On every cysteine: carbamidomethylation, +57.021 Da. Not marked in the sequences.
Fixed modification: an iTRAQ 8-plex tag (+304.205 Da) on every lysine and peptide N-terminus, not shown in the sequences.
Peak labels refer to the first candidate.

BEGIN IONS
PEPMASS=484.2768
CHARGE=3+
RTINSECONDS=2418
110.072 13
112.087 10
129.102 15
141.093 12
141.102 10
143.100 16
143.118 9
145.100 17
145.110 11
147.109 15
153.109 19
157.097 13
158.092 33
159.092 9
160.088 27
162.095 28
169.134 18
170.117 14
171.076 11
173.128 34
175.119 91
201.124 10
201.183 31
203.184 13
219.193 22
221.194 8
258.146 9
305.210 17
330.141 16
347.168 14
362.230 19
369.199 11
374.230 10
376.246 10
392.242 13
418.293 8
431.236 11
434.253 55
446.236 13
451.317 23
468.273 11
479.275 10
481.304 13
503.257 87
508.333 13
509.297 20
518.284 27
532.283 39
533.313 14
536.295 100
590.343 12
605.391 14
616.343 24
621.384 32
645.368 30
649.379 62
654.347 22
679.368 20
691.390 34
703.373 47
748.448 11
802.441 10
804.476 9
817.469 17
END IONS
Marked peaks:
| m/z | ion |
|---|---|
| 175.119 | y1 +R |
| 347.168 | y3 +GD |
| 446.236 | y4 +V |
| 503.257 | y5 +G |
| 616.343 | y6 +L |
| 703.373 | y7 +S |
| 802.441 | y8 +V |
| 392.242 | b1 +S |
| 479.275 | b2 +S |
| 536.295 | b3 +G |
| 649.379 | b4 +I |
| 748.448 | b5 +V |
| 158.092 | y1-NH3 |
| 330.141 | y3-NH3 |
| 518.284 | b3-H2O |
| 817.469 | b6-H2O |
| 621.384 | a4 |
| 129.102 | internal-GV-CO |
| 157.097 | internal-GV |
| 173.128 | internal-SL-CO |
| 201.124 | internal-SL |
| 258.146 | internal-SGI |
| 112.087 | imm R-NH3 |
Likeliest peptide: SSGIVSLGVGDR (99%)
PTMs: only the fixed ones | Formula: C54[13C]7H107N18[15N]O21 | Share of listed intensity explained: 49% | Cleavages seen: 10 of 11 | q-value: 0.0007 | Neutral mass: 1449.809 Da | Order taken from the database: G10-D11

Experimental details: The sample is from Homo sapiens. The sample: material: uterosacral ligament connective tissue. Proteins were digested with trypsin. MS instrument: Q Exactive.